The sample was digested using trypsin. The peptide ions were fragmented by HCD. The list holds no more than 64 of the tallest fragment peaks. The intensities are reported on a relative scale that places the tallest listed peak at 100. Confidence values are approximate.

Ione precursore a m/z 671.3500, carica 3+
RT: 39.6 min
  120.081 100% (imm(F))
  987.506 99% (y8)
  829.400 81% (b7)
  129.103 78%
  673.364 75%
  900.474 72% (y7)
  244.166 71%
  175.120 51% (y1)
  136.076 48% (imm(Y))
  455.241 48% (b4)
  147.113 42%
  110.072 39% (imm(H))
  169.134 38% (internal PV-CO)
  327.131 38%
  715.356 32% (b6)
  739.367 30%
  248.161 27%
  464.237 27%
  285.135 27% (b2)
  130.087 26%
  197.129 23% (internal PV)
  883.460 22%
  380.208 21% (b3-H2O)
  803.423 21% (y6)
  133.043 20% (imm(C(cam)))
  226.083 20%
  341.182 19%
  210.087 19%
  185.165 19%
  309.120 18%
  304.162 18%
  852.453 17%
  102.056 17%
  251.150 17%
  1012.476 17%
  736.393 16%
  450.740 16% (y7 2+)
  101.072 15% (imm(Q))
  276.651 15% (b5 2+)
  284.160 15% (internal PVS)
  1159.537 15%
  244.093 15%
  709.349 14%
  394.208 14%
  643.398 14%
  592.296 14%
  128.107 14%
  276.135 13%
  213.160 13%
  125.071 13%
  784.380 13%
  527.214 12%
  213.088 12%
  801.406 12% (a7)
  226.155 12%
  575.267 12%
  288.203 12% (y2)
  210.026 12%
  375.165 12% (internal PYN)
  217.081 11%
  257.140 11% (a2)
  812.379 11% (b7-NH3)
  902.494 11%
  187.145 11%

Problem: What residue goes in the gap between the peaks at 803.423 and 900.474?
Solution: Spacing 97.051 -> proline (P), residue mass 97.053.

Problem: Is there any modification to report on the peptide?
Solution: Yes. Modification(s): carbamidomethylation on C12.

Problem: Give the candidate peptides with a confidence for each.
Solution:
1) HFLGPYNPVSPC(cam)QNILR (probable, 90%)

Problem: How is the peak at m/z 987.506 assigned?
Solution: At m/z 987.506 the ion is y8, which denotes the last 8 residues (SPCQNILR), charge 1+.

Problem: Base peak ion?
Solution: The ion imm(F) gives the peak at m/z 120.081; it corresponds to the immonium ion of phenylalanine.